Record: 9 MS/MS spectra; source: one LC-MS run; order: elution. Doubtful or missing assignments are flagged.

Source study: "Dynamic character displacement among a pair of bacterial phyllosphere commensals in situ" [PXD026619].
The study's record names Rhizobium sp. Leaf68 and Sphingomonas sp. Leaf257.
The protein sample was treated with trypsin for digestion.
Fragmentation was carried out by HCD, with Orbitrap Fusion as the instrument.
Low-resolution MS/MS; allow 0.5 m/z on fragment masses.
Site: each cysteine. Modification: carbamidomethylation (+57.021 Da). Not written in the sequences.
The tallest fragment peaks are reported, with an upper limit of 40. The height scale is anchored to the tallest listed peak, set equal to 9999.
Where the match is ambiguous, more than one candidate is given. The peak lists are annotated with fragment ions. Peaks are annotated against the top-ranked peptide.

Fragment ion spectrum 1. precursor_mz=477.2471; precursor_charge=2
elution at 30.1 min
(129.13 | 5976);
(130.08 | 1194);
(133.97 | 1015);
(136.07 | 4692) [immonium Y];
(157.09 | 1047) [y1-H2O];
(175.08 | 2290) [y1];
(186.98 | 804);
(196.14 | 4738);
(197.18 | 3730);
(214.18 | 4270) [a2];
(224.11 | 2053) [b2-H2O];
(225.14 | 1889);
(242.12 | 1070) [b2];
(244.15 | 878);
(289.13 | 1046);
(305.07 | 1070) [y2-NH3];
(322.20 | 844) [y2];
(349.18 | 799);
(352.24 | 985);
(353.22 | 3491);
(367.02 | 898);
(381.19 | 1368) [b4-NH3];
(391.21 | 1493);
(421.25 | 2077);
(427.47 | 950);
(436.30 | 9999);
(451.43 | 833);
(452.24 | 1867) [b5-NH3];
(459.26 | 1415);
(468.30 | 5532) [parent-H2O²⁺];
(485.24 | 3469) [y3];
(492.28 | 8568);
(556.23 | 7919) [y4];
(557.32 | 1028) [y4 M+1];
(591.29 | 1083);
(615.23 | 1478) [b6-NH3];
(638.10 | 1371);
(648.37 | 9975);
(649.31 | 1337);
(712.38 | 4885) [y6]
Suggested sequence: QLGVAYM(+15.99)R [confident]

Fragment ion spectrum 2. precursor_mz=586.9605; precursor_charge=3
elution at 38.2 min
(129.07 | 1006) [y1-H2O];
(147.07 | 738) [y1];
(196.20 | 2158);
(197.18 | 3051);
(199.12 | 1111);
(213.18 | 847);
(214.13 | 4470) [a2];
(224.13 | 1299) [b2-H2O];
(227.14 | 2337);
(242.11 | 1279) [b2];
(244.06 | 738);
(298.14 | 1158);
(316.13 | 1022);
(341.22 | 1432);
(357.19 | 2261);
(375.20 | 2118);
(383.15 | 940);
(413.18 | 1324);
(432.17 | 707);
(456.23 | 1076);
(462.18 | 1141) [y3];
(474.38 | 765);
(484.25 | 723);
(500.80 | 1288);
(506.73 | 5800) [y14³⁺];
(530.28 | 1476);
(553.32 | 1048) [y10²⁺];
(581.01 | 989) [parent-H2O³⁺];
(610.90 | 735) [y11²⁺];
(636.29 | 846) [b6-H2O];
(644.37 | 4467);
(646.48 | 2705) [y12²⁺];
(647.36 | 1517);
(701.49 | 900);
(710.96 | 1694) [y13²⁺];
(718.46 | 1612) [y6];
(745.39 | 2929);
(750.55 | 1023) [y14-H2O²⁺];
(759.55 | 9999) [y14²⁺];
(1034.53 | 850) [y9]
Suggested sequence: QLPEADASTQAGKWEK [confident]

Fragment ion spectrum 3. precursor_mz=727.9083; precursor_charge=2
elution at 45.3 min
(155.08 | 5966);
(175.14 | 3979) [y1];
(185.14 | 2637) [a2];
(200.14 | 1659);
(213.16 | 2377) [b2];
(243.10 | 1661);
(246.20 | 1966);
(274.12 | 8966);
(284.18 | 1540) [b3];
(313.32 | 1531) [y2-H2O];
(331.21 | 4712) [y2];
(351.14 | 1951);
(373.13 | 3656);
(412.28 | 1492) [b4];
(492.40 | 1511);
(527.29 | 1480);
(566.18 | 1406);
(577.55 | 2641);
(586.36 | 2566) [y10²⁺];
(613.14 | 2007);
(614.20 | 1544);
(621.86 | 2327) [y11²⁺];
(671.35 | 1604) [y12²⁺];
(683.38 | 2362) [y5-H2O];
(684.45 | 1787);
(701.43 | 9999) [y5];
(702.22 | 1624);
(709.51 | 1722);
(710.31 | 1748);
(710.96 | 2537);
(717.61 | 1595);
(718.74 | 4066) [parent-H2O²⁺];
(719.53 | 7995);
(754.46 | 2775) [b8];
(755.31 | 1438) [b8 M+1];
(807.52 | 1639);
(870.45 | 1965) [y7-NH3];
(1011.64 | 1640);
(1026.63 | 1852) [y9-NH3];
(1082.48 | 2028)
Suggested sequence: LVAQGVADQLERR [confident]

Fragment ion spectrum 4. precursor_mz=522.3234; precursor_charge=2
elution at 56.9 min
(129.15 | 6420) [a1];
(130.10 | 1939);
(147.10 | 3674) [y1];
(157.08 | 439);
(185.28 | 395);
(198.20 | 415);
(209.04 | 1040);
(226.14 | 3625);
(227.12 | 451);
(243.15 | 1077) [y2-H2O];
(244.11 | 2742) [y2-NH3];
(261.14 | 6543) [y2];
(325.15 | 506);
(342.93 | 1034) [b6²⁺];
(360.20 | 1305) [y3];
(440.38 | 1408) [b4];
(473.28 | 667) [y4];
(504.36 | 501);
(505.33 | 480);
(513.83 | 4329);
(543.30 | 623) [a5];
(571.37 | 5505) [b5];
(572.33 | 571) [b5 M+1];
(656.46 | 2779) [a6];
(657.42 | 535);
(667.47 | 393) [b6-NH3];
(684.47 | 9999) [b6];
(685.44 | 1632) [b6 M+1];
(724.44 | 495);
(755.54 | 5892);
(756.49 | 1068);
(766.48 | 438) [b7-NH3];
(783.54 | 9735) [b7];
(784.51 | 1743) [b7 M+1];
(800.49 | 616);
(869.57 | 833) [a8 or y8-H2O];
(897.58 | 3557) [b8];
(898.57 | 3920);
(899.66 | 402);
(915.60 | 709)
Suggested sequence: RGLLMLVNK [confident]

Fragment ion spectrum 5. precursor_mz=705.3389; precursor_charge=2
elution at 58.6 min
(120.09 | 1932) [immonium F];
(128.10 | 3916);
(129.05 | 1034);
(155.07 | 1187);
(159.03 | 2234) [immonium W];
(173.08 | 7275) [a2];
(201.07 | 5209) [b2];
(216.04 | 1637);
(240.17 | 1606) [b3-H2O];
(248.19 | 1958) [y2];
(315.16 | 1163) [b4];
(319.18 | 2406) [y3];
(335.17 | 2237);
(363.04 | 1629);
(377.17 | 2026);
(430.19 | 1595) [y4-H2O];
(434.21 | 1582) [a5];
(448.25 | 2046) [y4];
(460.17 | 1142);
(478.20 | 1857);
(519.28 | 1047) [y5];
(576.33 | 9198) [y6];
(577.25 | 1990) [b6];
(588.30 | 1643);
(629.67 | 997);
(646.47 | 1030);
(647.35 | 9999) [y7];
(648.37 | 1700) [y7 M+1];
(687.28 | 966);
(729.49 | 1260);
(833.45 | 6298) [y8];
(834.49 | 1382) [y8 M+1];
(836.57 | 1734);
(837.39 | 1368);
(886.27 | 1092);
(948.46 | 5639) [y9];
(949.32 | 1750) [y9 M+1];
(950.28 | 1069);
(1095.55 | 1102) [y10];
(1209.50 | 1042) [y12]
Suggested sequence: VTGGFDWAGAEATK [confident]

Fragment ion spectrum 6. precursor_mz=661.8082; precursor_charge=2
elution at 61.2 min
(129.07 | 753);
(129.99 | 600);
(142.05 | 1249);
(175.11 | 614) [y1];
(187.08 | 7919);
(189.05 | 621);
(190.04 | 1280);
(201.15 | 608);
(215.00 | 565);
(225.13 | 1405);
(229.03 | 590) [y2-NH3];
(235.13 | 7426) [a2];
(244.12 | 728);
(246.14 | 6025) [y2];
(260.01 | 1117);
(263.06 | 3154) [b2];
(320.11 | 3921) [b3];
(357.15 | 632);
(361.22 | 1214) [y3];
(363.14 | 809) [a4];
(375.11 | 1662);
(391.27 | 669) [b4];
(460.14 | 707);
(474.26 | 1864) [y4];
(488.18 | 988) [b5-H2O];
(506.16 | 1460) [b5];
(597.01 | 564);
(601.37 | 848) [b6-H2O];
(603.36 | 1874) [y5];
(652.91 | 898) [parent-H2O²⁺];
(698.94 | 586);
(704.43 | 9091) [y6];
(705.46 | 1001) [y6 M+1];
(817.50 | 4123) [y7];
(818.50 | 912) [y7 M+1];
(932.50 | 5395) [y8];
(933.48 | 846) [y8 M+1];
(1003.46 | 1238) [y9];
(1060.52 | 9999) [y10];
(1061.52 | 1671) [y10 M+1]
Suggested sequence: MMGADITELDAR [confident]

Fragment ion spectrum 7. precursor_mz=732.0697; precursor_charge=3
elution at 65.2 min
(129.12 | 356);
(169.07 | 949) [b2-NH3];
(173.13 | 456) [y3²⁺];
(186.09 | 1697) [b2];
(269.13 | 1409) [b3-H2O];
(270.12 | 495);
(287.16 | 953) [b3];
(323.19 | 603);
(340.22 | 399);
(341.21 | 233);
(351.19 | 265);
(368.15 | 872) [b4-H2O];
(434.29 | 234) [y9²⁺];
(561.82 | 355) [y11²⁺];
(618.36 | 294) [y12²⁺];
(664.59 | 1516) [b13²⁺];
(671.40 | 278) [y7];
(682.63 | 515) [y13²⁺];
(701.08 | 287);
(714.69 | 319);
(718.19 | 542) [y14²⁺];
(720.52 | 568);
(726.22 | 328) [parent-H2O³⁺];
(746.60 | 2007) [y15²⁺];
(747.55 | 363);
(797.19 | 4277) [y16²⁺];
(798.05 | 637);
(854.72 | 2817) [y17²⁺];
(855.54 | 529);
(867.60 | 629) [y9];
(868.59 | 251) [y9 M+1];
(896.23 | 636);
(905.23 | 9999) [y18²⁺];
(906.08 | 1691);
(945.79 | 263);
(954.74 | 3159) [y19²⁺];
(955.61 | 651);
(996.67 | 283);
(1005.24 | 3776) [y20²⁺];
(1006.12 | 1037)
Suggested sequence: GQTVTDTGAQIRVPVGPATLGR [confident]

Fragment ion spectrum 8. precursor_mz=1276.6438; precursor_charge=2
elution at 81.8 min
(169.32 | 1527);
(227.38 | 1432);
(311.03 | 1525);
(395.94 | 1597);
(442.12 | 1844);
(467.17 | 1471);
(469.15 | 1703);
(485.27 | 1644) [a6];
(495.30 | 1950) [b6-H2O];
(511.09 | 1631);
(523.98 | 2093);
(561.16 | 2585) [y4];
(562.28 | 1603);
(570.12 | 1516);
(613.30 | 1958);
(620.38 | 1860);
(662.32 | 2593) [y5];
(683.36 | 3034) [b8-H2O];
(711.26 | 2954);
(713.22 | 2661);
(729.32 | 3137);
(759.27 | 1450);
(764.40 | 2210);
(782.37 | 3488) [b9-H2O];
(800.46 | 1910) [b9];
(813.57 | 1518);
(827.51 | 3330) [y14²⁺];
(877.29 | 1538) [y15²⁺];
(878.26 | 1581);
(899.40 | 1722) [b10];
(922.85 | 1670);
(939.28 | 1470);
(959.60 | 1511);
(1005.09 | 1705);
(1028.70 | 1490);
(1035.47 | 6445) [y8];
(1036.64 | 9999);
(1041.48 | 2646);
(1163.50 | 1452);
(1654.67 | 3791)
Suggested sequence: EVGAGVTSVVPGDHVIPLYTPECR [possible]

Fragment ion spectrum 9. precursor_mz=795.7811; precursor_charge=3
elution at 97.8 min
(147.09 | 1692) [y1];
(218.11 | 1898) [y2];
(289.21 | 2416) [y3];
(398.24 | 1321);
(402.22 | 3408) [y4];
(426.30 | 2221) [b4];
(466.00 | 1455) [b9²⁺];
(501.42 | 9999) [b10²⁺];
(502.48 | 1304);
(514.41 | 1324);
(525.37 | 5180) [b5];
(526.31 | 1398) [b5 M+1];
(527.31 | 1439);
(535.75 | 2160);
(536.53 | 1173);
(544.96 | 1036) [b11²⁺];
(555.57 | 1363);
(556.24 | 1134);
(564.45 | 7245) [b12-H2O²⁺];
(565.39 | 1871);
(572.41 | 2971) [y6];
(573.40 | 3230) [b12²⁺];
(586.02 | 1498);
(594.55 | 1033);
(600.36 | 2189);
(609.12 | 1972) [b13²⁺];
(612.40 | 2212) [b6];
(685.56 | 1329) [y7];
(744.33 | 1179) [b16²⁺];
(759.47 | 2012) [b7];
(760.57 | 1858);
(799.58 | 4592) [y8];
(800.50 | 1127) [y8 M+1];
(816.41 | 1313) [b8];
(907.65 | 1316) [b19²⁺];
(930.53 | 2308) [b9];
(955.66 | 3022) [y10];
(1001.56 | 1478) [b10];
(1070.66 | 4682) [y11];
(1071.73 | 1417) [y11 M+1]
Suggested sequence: RGLVVSFGNASGAVDGVNLGILAAK [confident]